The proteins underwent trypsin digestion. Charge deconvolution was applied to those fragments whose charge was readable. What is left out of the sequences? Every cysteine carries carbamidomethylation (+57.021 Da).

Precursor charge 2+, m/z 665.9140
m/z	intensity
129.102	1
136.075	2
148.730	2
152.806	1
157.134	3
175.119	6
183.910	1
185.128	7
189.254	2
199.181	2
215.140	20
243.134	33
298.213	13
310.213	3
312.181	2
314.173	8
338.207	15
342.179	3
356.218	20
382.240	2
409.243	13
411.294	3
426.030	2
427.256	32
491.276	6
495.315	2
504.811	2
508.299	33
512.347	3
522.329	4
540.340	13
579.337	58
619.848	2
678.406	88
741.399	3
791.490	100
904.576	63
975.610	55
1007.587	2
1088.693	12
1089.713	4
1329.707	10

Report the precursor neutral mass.
1329.813 Da = 2 × (m/z − 1.00728).

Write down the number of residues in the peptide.
Length: 12 residues.

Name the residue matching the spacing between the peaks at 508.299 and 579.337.
Observed 71.038, residue mass 71.037, matched to alanine (A).

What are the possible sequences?
ELLALLVAPVHR (prob. 99%)

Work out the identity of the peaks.
y7 = 791.490 | y6 = 678.406 | y8 = 904.576 | y5 = 579.337 | y9 = 975.610 | b2 = 243.134 | y4 = 508.299 | b4 = 427.256 | a2 = 215.140 | b3 = 356.218 | b3-H2O = 338.207 | internal-LLA = 298.213 | b5 = 540.340 | b4-H2O = 409.243 | y10 = 1088.693 | internal-LA = 185.128 | y1 = 175.119 | y4-NH3 = 491.276 | b5-H2O = 522.329 | internal-LLAL = 411.294 | internal-LA-CO = 157.134 | a5 = 512.347 | y2 = 312.181

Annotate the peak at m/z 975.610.
The signal at m/z 975.610 corresponds to y9, namely the last 9 residues (ALLVAPVHR), charge 1+.

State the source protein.
Cullin-associated NEDD8-dissociated protein 1 (LOC113496611, A0A7E5VTL8, Trichoplusia ni), residues 789 to 800.